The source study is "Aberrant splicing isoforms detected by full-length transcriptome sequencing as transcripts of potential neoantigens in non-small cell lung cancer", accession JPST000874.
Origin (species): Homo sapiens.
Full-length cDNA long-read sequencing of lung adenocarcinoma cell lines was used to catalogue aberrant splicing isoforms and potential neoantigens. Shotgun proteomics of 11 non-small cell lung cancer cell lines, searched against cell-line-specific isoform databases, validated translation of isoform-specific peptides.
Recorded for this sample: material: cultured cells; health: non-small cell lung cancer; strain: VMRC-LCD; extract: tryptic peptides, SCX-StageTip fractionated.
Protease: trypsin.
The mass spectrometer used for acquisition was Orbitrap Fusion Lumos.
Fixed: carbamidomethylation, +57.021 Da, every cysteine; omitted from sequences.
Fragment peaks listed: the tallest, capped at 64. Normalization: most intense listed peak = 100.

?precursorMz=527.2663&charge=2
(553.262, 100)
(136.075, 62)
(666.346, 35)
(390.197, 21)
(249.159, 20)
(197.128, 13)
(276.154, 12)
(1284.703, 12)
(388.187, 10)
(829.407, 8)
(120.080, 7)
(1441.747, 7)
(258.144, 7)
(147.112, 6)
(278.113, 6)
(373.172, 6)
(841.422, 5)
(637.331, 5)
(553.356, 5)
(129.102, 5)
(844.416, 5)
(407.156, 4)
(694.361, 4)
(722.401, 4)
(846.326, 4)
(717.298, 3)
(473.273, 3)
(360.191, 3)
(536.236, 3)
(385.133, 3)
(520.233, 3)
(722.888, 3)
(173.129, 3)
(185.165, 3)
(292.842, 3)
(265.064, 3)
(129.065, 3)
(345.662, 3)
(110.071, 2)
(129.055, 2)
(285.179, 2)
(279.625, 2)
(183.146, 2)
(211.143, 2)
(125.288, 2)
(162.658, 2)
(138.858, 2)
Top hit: [Gln->pyro-Glu]-QIYIYNEK
Match probability: 0.99
Modified residues: cyclisation to pyroglutamate on the N-terminus | Monoisotopic mass: 1052.5179 Da | Mass error: +0.2 ppm | Backbone bonds with an ion: 6 of 7 | Protein match: Nuclear pore complex protein Nup93 (NUP93, Q8N1F7) | Protein's organism: Homo sapiens | Measured neutral mass: 1052.518 Da | Residues whose order the peaks leave open: Q1-I2
Peak annotations:
ion	m/z
y1-H2O	129.102
Y immonium	136.075
y1	147.112
a2	197.128
y2-H2O	258.144
y2	276.154
int(YN)	278.113
a3	360.191
y3-NH3	373.172
b3	388.187
y3	390.197
int(YNE)	407.156
y4-NH3	536.236
y4	553.262
y5	666.346
y6	829.407